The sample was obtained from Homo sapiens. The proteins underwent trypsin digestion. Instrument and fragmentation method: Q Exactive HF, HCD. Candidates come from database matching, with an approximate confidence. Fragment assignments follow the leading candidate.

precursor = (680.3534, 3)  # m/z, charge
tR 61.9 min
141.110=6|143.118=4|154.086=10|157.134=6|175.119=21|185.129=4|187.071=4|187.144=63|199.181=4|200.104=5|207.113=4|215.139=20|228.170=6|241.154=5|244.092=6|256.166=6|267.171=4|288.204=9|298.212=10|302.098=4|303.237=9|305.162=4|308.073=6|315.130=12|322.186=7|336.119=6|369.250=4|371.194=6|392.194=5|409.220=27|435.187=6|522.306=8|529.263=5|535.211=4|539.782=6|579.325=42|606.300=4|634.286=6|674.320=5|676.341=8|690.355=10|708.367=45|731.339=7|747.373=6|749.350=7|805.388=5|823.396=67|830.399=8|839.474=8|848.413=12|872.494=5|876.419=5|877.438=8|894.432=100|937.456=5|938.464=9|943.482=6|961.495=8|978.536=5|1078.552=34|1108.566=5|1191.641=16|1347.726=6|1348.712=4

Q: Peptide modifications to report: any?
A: Yes. Mods: propionylation on K10.

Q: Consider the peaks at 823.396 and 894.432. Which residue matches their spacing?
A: A residue mass of 71.037, that of alanine (A), matches the observed gap of 71.036.

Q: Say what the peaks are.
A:
157.13	IA-28 internal
175.12	y1
185.13	IA internal
187.07	AD internal
187.14	a2
200.10	AQ internal
215.14	b2
228.17	K[Propionyl]A-28 internal
244.09	QD internal
256.17	K[Propionyl]A internal
298.21	LK[Propionyl] internal
302.10	DEG internal
305.16	y2-17
315.13	AQD internal
322.19	y2
336.12	DYG internal
369.25	LK[Propionyl]A internal
371.19	K[Propionyl]AD internal
392.19	y3-17
409.22	y3
435.19	DYGV internal
522.31	y4
529.26	b5
539.78	y9(2+)
579.33	y5
674.32	b6-18
690.36	y6-18
708.37	y6
731.34	b7-18
749.35	b7
805.39	y7-18
823.40	y7
830.40	b8-18
848.41	b8
876.42	y8-18
877.44	y15(2+)
894.43	y8
943.48	b9-18
961.50	b9
1078.55	y9
1191.64	y10
1347.73	y12

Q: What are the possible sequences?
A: TIAQDYGVLK[Propionyl]ADEGISFR
Posterior probability: 90%

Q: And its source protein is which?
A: Peroxiredoxin-1 (PRDX1, Q06830), residues 111 to 128.